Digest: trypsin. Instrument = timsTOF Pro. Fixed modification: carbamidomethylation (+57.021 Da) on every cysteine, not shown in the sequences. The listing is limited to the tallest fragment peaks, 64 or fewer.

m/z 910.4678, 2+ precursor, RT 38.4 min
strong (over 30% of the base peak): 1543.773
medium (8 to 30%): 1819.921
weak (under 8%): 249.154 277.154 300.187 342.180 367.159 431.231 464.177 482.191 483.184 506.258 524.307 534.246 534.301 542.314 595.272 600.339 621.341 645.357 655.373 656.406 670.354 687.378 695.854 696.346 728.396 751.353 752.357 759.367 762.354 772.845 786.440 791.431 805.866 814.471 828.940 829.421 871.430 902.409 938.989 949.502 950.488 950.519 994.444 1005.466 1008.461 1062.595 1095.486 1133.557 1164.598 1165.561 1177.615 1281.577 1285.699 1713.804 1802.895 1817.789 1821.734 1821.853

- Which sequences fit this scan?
  YLPGPDDIYVSPSQIR
Probability: 0.99
Close rivals: n/a

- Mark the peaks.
  600.339 → y5
687.378 → y6
786.440 → y7
949.502 → y8
1062.595 → y9
1177.615 → y10
1543.773 → y14
828.940 → y15 2+
277.154 → b2
431.231 → b4
871.430 → b8
1133.557 → b10
670.354 → y6-NH3
1819.921 → p
367.159 → int(PGPD)
482.191 → int(PGPDD)
595.272 → int(PGPDDI)